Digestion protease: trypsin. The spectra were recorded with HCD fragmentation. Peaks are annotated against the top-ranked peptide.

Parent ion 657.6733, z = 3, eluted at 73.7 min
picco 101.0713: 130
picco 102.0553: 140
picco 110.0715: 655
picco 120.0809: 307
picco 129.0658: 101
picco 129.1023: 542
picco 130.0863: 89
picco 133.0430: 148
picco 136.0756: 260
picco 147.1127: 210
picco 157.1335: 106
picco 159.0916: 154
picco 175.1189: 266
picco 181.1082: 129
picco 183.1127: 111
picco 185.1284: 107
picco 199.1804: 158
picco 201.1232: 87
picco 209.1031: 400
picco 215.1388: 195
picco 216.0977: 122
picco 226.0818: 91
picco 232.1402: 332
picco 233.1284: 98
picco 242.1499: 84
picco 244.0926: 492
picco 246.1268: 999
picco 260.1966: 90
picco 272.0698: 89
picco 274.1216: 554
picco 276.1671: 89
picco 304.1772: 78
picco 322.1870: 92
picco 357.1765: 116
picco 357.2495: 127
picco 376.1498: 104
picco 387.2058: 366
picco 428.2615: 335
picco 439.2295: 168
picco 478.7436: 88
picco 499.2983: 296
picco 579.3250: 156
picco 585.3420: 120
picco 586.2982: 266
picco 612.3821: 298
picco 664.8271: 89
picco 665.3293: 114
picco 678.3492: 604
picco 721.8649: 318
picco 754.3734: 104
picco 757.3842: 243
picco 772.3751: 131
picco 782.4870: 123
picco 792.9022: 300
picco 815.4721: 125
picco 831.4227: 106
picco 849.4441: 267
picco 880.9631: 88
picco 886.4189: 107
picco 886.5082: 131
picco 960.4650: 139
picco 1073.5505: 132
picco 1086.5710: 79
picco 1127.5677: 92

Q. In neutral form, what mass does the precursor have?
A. Multiplying (m/z − 1.00728) by 3 gives a neutral mass of 1969.998 Da.

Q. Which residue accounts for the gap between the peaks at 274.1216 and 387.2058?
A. A gap of 113.0842 fits leucine or isoleucine (L/I), residue mass 113.0841.

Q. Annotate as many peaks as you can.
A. y1 +R = 175.1189, y2 +G = 232.1402, y8 = 815.4721, y9 +A = 886.5082, y13++ = 678.3492, y14++ +S = 721.8649, y15++ +A = 757.3842, y16++ +A = 792.9022, y17++ +L = 849.4441, b2 +C[+57.0215]L = 274.1216, b3 +L = 387.2058, a1 = 133.0430, a2 = 246.1268, Imm-E = 102.0553

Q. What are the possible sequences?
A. {"C[+57.0215]LLAASPENEAGGLKLDGR": 0.99}

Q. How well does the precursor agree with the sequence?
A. Calc. m/z 657.6703, error +4.5 ppm.